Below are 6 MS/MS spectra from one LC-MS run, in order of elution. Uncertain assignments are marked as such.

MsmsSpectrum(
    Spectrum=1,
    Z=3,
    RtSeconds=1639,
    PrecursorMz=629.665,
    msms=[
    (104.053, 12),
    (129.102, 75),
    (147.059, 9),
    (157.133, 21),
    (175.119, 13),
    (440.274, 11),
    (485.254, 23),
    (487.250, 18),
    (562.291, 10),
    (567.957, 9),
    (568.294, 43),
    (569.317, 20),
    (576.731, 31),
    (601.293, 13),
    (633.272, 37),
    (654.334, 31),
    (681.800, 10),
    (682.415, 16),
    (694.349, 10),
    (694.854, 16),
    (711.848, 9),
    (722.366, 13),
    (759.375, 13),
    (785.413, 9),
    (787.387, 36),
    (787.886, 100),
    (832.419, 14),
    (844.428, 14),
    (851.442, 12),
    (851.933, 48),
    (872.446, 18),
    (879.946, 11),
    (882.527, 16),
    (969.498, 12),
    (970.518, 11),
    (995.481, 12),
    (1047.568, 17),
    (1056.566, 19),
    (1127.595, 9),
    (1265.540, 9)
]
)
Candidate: KAMLANMAC[+71.0371]SLIEHKR
Probability correct: 0.90
Peaks accounted for:
  104.053 Imm-M
  175.119 y1
  440.274 y3
  569.317 y4
  722.366 y12^2+
  844.428 y14^2+
  879.946 y15^2+
  1056.566 y8
  1127.595 y9
Looks chimeric with: MSHPDFHNGELPLAPSAINPNEK [z=4] - y4 487.250, y5 601.293, y7 785.413, y8 872.446, y9 969.498, b11 1265.540

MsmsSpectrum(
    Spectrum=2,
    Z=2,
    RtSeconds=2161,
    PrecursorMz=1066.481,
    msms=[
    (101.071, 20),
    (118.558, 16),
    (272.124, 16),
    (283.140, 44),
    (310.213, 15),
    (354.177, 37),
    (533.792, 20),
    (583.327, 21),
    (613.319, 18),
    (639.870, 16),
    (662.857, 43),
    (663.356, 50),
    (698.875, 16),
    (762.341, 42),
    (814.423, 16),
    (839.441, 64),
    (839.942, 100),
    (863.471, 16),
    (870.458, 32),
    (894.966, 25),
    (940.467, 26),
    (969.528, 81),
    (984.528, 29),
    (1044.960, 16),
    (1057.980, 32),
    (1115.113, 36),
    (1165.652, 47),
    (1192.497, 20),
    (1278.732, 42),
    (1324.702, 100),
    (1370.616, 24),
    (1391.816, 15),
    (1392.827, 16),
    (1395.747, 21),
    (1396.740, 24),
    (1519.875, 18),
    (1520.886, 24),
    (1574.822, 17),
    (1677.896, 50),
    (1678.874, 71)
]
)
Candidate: RYTPEDWEDFAFQSANR
Probability correct: 0.60
Peaks accounted for:
  101.071 Imm-Q
  762.341 b6
  940.467 y8
  1057.980 parent-NH3^2+
  1192.497 b9
  1370.616 y11

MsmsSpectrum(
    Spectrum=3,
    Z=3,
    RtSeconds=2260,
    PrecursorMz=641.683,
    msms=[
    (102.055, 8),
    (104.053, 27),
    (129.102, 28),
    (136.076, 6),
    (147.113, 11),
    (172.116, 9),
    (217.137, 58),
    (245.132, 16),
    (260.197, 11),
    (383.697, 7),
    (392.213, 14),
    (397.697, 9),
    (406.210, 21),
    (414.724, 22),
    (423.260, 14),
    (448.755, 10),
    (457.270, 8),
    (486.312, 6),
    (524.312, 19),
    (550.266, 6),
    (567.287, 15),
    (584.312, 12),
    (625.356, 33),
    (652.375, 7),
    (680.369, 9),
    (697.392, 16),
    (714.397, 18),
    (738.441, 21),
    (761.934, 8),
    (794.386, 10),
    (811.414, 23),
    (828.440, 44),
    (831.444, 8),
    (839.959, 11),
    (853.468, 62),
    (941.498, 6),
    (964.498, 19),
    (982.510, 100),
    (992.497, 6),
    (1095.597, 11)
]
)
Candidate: MIKLNNNIEDLTTYLK
Probability correct: 0.99
Peaks accounted for:
  102.055 Imm-E
  104.053 Imm-M
  129.102 y1-H2O
  136.076 Imm-Y
  147.113 y1
  217.137 a2
  245.132 b2
  260.197 y2
  406.210 b7-NH3^2+
  414.724 b7^2+
  423.260 y3
  486.312 b4
  524.312 y4
  625.356 y5
  714.397 b6
  738.441 y6
  811.414 b7-NH3
  828.440 b7
  831.444 y14-NH3^2+
  839.959 y14^2+
  853.468 y7
  964.498 y8-H2O
  982.510 y8
  1095.597 y9

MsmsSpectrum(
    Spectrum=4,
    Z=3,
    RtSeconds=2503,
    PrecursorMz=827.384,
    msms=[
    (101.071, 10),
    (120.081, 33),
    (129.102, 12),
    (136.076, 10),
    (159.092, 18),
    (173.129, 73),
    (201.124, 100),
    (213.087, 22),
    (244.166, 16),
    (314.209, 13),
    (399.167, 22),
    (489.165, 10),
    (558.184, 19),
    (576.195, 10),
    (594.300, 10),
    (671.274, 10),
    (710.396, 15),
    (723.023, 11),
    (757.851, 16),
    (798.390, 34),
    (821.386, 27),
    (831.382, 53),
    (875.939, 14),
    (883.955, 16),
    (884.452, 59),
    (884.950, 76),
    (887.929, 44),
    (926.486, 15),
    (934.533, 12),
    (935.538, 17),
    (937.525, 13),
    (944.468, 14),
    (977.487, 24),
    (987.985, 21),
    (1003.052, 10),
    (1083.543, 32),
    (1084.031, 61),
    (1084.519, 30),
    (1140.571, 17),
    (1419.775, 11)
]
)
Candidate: QDDFSLIFDEDTQKGFFASNR
Probability correct: 0.90
Peaks accounted for:
  101.071 a1
  120.081 Imm-F
  314.209 internal-SLI
  489.165 b4-NH3
  576.195 b5-NH3
  594.300 y5
  757.851 y13^2+
  798.390 y7
  821.386 parent-H2O^3+
  831.382 y14^2+
  887.929 y15^2+
  926.486 y8
  944.468 y16^2+
  987.985 y17^2+

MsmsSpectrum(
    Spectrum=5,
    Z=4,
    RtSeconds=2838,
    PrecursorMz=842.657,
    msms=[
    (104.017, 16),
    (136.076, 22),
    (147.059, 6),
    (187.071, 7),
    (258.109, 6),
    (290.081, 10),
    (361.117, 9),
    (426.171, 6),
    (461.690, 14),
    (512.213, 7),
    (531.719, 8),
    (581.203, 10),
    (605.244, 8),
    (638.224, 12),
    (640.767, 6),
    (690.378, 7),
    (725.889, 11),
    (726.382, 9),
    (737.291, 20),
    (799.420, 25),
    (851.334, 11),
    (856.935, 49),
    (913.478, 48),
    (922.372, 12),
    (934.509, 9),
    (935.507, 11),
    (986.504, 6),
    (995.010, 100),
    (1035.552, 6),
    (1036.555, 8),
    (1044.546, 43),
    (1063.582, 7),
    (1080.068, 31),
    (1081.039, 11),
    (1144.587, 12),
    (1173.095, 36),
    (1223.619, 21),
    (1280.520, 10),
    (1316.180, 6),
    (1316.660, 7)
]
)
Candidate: C[+71.0371]DAGYGVNATGEAVYLDFASAIERYGKEQAK
Probability correct: 0.90
Peaks accounted for:
  136.076 Imm-Y
  147.059 a1
  187.071 internal-DA
  258.109 internal-EQ
  290.081 b2
  361.117 b3
  581.203 b5
  638.224 b6
  690.378 y12^2+
  725.889 y13^2+
  737.291 b7
  799.420 y14^2+
  851.334 b8
  856.935 y15^2+
  913.478 y16^2+
  922.372 b9
  986.504 y17-NH3^2+
  995.010 y17^2+
  1035.552 y18-H2O^2+
  1044.546 y18^2+
  1080.068 y19^2+
  1144.587 y20^2+
  1173.095 y21^2+
  1223.619 y22^2+
  1280.520 b13

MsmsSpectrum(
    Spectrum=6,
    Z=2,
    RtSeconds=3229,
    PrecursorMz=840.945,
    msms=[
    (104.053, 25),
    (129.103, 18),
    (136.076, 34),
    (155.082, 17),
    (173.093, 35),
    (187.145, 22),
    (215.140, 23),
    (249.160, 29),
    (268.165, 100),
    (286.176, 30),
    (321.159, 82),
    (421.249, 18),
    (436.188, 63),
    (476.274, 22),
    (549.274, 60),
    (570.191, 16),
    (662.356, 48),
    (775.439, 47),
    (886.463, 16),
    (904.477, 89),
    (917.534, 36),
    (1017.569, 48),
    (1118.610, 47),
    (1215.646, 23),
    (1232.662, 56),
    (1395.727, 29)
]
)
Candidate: ATLYNTIELLLDC[+71.0371]K
Probability correct: 0.90
Peaks accounted for:
  129.103 y1-H2O
  136.076 Imm-Y
  155.082 b2-H2O
  173.093 b2
  187.145 internal-TL-CO
  215.140 internal-TL
  268.165 b3-H2O
  286.176 b3
  321.159 y2
  436.188 y3
  549.274 y4
  662.356 y5
  775.439 y6
  886.463 y7-H2O
  904.477 y7
  1017.569 y8
  1118.610 y9
  1215.646 y10-NH3
  1232.662 y10
  1395.727 y11

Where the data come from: Species listed for the study: Cellulophaga lytica and Pseudosulfitobacter pseudonitzschiae. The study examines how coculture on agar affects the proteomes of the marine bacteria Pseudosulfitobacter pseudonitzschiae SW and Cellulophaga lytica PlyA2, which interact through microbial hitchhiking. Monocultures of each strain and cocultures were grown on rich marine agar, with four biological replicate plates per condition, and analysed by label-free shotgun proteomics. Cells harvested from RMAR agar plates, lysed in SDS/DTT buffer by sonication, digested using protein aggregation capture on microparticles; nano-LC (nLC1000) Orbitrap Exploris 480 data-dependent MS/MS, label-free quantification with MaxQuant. Conditions of this sample: material: cells from agar colonies; medium: RMAR agar (1.2% agar). The protein sample was treated with trypsin for digestion. Fragmentation by HCD; spectra measured on Orbitrap Exploris 480.